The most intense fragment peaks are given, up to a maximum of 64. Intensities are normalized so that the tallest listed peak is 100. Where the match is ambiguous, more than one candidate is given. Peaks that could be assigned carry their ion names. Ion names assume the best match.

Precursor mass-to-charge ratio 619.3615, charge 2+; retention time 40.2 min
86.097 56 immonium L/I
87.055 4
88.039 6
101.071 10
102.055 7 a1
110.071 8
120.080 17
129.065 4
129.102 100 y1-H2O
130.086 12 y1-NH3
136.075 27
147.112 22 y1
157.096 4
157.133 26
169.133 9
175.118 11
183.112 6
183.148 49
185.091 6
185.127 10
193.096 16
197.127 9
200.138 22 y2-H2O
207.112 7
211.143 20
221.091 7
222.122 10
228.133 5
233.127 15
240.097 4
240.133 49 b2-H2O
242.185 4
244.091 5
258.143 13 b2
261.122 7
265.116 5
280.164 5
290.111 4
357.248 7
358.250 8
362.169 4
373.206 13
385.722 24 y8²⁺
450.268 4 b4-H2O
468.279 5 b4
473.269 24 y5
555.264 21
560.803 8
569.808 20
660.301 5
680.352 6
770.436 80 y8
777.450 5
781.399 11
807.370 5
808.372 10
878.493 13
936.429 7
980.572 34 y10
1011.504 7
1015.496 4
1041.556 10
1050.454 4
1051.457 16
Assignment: EKPIPSLPSAAK - 75%

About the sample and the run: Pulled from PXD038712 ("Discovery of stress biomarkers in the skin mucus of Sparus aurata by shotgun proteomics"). Species of origin: Sparus aurata. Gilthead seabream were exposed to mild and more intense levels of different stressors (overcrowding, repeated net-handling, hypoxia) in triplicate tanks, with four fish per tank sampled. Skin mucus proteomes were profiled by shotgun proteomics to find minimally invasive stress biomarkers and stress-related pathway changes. The sample: material: skin mucus; treatment: hypoxia. The proteins underwent trypsin digestion. Data were collected on Q Exactive.